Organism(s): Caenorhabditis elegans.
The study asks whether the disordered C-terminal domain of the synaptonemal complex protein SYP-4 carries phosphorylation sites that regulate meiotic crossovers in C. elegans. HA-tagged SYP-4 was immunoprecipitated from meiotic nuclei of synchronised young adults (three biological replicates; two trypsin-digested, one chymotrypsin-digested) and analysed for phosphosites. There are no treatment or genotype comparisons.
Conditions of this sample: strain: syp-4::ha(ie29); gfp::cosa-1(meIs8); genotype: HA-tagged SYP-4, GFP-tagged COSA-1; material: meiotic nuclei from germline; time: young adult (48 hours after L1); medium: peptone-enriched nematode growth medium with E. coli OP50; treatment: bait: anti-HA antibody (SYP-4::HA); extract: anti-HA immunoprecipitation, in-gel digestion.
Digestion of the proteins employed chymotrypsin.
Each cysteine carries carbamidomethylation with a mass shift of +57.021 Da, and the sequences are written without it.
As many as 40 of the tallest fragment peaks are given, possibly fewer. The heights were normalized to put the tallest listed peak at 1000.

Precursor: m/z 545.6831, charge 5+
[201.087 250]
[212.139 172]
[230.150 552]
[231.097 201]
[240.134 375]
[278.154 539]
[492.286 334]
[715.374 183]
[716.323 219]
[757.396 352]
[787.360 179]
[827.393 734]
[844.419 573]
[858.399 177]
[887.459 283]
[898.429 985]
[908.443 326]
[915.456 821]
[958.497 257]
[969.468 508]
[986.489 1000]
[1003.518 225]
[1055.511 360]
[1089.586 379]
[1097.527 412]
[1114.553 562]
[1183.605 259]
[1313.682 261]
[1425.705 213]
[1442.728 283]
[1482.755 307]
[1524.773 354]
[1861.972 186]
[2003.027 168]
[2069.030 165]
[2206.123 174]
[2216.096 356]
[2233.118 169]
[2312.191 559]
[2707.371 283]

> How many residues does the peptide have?
Peptide length = 24 residues.

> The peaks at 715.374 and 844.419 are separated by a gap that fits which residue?
The step is 129.045; glutamate (E) has residue mass 129.043 and matches it.

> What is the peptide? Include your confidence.
KTREEAEAAQKAEVKFGETELTKM
Estimated probability: 0.99

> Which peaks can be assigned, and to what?
m/z 986.489: b9+
m/z 898.429: b8-NH3+
m/z 915.456: b8+
m/z 827.393: b7-NH3+
m/z 844.419: b7+
m/z 1114.553: b10+
m/z 230.150: b2+
m/z 278.154: y2+
m/z 969.468: b9-NH3+
m/z 1097.527: b10-NH3+
m/z 1055.511: y9+
m/z 2216.096: b20-NH3+
m/z 1524.773: b14-NH3+
m/z 492.286: y4+
m/z 908.443: y8+
m/z 1482.755: y13+
m/z 887.459: a8+
m/z 1442.728: b13+
m/z 1313.682: b12+
m/z 1183.605: y10+
m/z 958.497: a9+
m/z 201.087: EA internal
m/z 1425.705: b13-NH3+
m/z 231.097: ET internal
m/z 715.374: b6+
m/z 212.139: b2-H2O+
m/z 2233.118: b20+
m/z 2003.027: b18+

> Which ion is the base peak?
The signal at m/z 986.489 corresponds to b9+, namely the first 9 residues (KTREEAEAA), charge 1+.

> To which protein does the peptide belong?
Lupus La protein (ssb-1, O01806), residues 160 to 183.

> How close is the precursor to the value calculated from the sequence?
Calc. m/z 545.6833, error -0.3 ppm.

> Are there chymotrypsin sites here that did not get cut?
Yes, 2; the enzyme did not cut after F16 and L21.